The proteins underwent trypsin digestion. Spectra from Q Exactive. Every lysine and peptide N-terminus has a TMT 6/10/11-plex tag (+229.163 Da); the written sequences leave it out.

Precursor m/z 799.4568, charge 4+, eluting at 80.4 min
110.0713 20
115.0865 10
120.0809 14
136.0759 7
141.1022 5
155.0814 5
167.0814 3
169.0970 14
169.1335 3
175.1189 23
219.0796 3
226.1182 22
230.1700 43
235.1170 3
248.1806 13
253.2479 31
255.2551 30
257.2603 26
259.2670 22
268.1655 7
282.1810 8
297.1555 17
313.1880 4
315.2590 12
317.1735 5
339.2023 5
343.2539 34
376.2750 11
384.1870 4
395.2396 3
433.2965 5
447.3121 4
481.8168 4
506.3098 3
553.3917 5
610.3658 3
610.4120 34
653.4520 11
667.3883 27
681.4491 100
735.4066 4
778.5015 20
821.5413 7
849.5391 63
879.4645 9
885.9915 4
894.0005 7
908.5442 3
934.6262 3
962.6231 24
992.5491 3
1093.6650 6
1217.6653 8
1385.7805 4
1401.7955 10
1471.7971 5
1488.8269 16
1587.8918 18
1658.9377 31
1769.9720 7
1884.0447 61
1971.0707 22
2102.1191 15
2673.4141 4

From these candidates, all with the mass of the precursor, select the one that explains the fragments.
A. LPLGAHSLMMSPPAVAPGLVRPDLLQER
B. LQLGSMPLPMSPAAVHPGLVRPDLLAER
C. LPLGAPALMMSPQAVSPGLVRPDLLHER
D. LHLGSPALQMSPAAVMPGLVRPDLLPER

C, which is LPLGAPALMMSPQAVSPGLVRPDLLHER. b and y ions with a match: 5 for A, 2 for B, 19 for C and 2 for D.

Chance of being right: 0.90
Matched peaks:
mz,ion
681.4491,b5
849.5391,b7
1884.0447,y17
230.1700,cleaved tag
343.2539,b1
610.4120,b4
1658.9377,y15
667.3883,y5
962.6231,b8
175.1189,y1
226.1182,int. PQ
1971.0707,y18
778.5015,b6
110.0713,imm(H)
1587.8918,y14
297.1555,int. PQA
1488.8269,y13
2102.1191,y19
169.0970,int. AP
315.2590,a1
653.4520,a5
1401.7955,y12
879.4645,y7
282.1810,int. PAL
268.1655,int. PLG
894.0005,y16++
1769.9720,y16-NH3
821.5413,a7
1093.6650,b9
553.3917,b3
155.0814,int. PG
1471.7971,y13-NH3
141.1022,int. AP-CO
339.2023,int. PLGA
384.1870,int. SPQA
934.6262,a8
219.0796,int. MS